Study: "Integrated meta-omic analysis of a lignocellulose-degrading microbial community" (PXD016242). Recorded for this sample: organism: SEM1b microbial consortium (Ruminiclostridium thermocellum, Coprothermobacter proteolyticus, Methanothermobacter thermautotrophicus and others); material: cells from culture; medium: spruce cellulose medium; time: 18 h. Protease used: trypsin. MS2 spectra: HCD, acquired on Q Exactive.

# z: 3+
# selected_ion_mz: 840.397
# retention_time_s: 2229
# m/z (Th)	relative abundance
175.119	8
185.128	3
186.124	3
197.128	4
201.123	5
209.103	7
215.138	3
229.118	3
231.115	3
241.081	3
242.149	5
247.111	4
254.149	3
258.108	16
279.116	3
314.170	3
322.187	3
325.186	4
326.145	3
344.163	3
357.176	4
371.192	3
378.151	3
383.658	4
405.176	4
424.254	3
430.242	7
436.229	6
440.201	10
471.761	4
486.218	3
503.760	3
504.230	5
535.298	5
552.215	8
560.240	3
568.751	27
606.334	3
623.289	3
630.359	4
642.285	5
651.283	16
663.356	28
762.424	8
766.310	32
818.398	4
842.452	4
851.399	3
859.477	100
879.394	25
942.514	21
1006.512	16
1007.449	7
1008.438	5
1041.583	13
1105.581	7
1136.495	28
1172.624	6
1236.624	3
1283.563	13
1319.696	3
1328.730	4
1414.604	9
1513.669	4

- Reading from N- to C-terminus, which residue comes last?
  Arginine, R.

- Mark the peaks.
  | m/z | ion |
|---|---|
| 175.119 | y1 |
| 322.187 | y2 |
| 436.229 | y3 |
| 535.298 | y4 |
| 606.334 | y5 |
| 663.356 | y6 |
| 762.424 | y7 |
| 859.477 | y8 |
| 430.242 | y8²⁺ |
| 1006.512 | y9 |
| 503.760 | y9²⁺ |
| 1105.581 | y10 |
| 1236.624 | y11 |
| 209.103 | b2 |
| 552.215 | b5 |
| 651.283 | b6 |
| 326.145 | b6²⁺ |
| 766.310 | b7 |
| 383.658 | b7²⁺ |
| 879.394 | b8 |
| 440.201 | b8²⁺ |
| 1007.449 | b9 |
| 504.230 | b9²⁺ |
| 1136.495 | b10 |
| 568.751 | b10²⁺ |
| 1283.563 | b11 |
| 642.285 | b11²⁺ |
| 1414.604 | b12 |
| 1513.669 | b13 |
| 842.452 | y8-NH3 |
| 942.514 | y9-CH4SO |
| 471.761 | y9-CH4SO²⁺ |
| 1041.583 | y10-CH4SO |
| 1172.624 | y11-CH4SO |
| 1319.696 | y12-CH4SO |
| 560.240 | b10-NH3²⁺ |
| 623.289 | a6 |
| 851.399 | a8 |
| 197.128 | int PV |
| 201.123 | int DI-CO |
| 229.118 | int DI |
| 231.115 | int MV |
| 242.149 | int IQ |
| 247.111 | int VM[Oxidation] |
| 254.149 | int PVG |
| 258.108 | int QE |
| 279.116 | int FM |
| 325.186 | int PVGA |
| 344.163 | int VM[Oxidation]P |
| 357.176 | int DIQ |
| 371.192 | int IQE |
| 378.151 | int MVM[Oxidation] |
| 405.176 | int QEF |
| 424.254 | int PVGAV |
| 486.218 | int DIQE |

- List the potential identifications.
  1. HADNNVDIQEFMVM[Oxidation]PVGAVNFR: 99%

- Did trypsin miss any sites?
  There are none.

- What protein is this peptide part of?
  Enolase (eno, A0A1H3A0H0, Tepidimicrobium xylanilyticum), residues 155 to 176.

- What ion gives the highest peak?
  At m/z 859.477: y8, corresponding to the last 8 residues (PVGAVNFR), charge 1+.